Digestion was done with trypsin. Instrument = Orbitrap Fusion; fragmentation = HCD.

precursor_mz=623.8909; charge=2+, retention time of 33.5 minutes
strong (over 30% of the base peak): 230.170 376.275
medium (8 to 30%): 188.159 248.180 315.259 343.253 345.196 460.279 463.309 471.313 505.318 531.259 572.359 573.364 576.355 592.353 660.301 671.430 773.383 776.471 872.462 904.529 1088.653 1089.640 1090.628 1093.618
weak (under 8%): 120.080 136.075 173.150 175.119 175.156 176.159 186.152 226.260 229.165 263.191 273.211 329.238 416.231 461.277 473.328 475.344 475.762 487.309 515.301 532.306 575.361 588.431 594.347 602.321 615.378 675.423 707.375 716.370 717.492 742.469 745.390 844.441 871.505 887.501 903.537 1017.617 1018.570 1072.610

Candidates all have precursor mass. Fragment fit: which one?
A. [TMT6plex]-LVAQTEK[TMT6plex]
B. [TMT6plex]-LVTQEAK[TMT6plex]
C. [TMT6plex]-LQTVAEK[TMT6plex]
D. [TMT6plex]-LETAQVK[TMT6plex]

The answer is [TMT6plex]-LQTVAEK[TMT6plex], option C. Matching the b and y ions to the spectrum gives 6 for A, 6 for B, 12 for C and 5 for D.

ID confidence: high
Matched peaks: y1 (376.275), y2 (505.318), y3 (576.355), y4 (675.423), y5 (776.471), y6 (904.529), b1 (343.253), b2 (471.313), b3 (572.359), b4 (671.430), b5 (742.469), b6 (871.505), y2-H2O (487.309), y6-NH3 (887.501), a1 (315.259), precursor-NH3²⁺ (615.378), cleaved tag (230.170)